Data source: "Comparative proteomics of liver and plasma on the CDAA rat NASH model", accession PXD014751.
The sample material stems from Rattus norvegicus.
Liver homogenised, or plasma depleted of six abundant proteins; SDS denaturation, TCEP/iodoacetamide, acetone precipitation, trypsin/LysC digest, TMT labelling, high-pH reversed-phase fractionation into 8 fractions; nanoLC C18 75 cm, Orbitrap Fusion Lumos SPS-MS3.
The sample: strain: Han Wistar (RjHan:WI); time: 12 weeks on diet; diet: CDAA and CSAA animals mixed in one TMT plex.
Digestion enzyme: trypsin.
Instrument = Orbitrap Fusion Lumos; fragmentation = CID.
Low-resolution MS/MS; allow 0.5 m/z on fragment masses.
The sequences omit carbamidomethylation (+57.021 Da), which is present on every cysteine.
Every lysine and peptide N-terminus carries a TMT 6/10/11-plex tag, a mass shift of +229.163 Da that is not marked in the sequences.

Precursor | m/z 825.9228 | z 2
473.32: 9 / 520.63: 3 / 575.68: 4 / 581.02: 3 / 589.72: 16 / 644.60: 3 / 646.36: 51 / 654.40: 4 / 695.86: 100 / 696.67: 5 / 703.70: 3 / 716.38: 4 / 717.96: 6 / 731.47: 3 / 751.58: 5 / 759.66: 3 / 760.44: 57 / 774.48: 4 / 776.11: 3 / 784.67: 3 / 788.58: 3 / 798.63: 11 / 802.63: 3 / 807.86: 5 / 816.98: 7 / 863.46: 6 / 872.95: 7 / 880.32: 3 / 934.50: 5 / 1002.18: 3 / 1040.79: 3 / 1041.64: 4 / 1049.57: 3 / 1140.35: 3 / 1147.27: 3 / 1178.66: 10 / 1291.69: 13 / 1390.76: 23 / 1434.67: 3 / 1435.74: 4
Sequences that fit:
#1 GVDNTFADELVEL, 99%
Mods: only the fixed ones | Precursor error: -2.5 ppm | Intensity explained: 20% | Bonds covered: 7 of 12 | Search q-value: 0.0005 | Source protein: Complement component 1 Q subcomponent-binding protein, mitochondrial (C1qbp, O35796) | Position in protein: 244-256 | Organism: Rattus norvegicus | Stretches of unproven order: G1-T5, E12-L13
Ion assignments: [(473.32, "y4 or a3"), (716.38, "b5"), (816.98, "p-H2O++"), (863.46, "b6"), (934.50, "b7"), (1049.57, "b8"), (1178.66, "b9"), (1291.69, "b10"), (1390.76, "b11")]